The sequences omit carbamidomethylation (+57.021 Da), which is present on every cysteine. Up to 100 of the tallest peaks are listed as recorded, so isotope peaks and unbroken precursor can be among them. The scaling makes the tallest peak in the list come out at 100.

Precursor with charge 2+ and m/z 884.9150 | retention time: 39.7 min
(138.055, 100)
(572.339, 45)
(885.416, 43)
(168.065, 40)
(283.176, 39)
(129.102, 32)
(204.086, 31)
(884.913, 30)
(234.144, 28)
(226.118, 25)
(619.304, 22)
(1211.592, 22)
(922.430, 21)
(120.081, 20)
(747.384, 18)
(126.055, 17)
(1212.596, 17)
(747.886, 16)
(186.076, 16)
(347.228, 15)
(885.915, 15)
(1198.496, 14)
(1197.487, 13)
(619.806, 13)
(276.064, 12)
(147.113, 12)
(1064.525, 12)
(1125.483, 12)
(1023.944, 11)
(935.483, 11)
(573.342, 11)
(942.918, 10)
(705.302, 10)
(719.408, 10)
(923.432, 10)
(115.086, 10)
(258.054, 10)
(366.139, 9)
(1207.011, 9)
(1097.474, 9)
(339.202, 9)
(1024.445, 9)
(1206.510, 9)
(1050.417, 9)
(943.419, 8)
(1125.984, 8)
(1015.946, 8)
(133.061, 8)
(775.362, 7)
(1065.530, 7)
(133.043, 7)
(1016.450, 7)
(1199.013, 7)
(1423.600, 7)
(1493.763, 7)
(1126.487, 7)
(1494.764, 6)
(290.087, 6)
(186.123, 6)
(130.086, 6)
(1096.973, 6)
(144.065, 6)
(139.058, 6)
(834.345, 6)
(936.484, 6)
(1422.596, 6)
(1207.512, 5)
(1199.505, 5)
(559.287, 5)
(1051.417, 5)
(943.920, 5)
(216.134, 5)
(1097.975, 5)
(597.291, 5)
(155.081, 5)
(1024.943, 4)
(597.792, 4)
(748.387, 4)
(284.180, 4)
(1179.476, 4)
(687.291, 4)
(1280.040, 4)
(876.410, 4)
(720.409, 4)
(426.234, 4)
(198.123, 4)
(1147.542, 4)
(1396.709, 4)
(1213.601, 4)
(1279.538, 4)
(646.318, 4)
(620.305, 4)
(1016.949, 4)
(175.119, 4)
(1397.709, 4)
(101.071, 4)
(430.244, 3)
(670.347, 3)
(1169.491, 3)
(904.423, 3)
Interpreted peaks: {"101.071": "imm. Q", "120.081": "imm. F", "129.102": "y1-H2O", "130.086": "y1-NH3", "133.043": "imm. C(cam)", "147.113": "y1", "216.134": "y2-H2O", "234.144": "y2", "258.054": "b2-H2O", "276.064": "b2", "283.176": "internal-PGK", "284.180": "internal-PGK 13C", "339.202": "internal-PQI", "347.228": "y3", "426.234": "internal-PQIS", "430.244": "internal-PGKF", "559.287": "internal-PGKFE", "572.339": "y5", "573.342": "y5 13C", "597.291": "y10-H2O++", "597.792": "y10-H2O++ 13C", "646.318": "internal-PGKFES", "670.347": "y11++", "687.291": "b6-H2O", "705.302": "b6", "719.408": "y6", "720.409": "y6 13C", "747.384": "y13++", "747.886": "y13++ 13C", "748.387": "y13++ 13C2", "834.345": "b7", "884.913": "p++", "885.416": "p++ 13C", "885.915": "p++ 13C2", "935.483": "y8", "936.484": "y8 13C", "1050.417": "b9", "1051.417": "b9 13C", "1064.525": "y9", "1065.530": "y9 13C", "1169.491": "a10", "1179.476": "b10-H2O", "1197.487": "b10", "1198.496": "b10 13C", "1199.505": "b10 13C2", "1211.592": "y10", "1212.596": "y10 13C", "1213.601": "y10 13C2", "1396.709": "y12", "1397.709": "y12 13C", "1422.596": "b12", "1423.600": "b12 13C", "1493.763": "y13", "1494.764": "y13 13C"}
Proposed peptides:
* [Formyl]-SCPGKFESEFPQISK | tentative, 45%
* S[Formyl]CPGKFESEFPQISK | tentative, 45%
The site of the modification is ambiguous.

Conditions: The sample was obtained from Mus musculus. The sample: material: blood plasma. Proteolysis was carried out with trypsin. Fragmentation mode: HCD.